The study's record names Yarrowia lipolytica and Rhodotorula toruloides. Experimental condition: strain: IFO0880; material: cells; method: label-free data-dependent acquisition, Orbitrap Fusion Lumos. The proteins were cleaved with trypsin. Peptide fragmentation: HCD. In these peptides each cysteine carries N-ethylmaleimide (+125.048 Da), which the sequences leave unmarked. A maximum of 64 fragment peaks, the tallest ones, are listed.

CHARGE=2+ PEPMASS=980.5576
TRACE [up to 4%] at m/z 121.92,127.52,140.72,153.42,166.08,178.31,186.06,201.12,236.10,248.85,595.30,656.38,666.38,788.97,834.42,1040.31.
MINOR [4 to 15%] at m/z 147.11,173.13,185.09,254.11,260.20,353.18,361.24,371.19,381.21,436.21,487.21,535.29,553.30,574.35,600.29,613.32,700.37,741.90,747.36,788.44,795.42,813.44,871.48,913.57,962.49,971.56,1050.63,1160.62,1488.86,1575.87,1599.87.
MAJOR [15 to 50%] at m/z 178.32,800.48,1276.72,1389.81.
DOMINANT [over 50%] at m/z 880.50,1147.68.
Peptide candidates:
1. SLPSSVLEPHLGPTAITIK (prob. 99%)
Elemental formula: C89H150N22O27 | Monoisotopic mass: 1959.1041 Da | Explained intensity: 72%
Fragment assignments:
147.11,y1
260.20,y2
361.24,y3
800.48,y8
913.57,y9
1050.63,y10
1147.68,y11
574.35,y11++
1276.72,y12
1389.81,y13
1488.86,y14
880.50,y17++
201.12,b2
813.44,b8
1160.62,b11
1599.87,b16
553.30,b6-H2O
666.38,b7-H2O
795.42,b8-H2O
173.13,a2
971.56,prec-H2O++
185.09,internal-PS
371.19,internal-PSSV
613.32,internal-PSSVLE